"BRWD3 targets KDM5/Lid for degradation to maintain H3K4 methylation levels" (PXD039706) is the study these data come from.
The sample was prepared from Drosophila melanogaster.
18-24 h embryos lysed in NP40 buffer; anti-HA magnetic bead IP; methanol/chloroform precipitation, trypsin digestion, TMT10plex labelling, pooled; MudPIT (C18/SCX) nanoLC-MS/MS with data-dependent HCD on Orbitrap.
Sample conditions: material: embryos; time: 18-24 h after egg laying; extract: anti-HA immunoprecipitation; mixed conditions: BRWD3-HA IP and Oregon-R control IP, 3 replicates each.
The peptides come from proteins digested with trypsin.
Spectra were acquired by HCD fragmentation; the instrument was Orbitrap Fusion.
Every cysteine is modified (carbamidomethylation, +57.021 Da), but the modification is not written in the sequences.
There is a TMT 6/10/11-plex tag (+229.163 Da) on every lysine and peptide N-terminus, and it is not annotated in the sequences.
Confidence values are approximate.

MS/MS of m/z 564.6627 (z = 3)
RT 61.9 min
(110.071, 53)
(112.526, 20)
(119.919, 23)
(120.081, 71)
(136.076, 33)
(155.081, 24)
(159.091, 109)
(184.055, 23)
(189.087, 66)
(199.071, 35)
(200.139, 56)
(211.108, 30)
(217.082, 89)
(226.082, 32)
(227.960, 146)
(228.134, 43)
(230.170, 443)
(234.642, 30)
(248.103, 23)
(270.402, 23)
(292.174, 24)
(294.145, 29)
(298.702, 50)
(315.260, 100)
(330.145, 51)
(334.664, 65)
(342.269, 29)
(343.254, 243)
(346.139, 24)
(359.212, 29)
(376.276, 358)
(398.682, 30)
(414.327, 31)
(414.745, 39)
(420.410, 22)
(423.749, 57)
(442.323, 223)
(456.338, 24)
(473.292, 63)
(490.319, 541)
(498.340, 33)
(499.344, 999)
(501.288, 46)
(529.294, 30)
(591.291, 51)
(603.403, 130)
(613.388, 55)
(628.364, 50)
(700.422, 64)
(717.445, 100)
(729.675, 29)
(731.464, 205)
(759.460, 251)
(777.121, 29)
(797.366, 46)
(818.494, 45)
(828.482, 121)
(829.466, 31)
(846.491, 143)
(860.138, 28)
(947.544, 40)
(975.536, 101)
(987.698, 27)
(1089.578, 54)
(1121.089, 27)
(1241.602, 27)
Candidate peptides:
* IVGPYSENLNK: confident
PTMs: only the fixed ones
Elemental formula: C71[13C]8H128N16[15N]2O22
Calculated monoisotopic mass: 1690.9660 Da
Error: +0.2 ppm
Explained intensity: 77%
Bond coverage: 9 of 10
Protein: Drosophila dodeca-satellite protein 1 (Dp1, Q9U982)
Protein positions: 255-265
Organism: Drosophila melanogaster
Precursor neutral mass: 1690.966 Da
Termini: one end was not made by the enzyme
Order not shown by the fragments: P4-Y5
Fragment annotation:
136.076 immonium Y
155.081 GP internal
189.087 SE-28 internal
199.071 SE-18 internal
200.139 NL-28 internal
217.082 SE internal
228.134 NL internal
230.170 whole tag
315.260 a1
343.254 b1
376.276 y1
414.327 a2
414.745 y5-18^2+
423.749 y5^2+
442.323 b2
473.292 y2-17
490.319 y2
499.344 b3
603.403 y3
700.422 y4-17
717.445 y4
731.464 a5
759.460 b5
818.494 a6
828.482 b6-18
829.466 y5-17
846.491 b6
947.544 a7
975.536 b7
1089.578 b8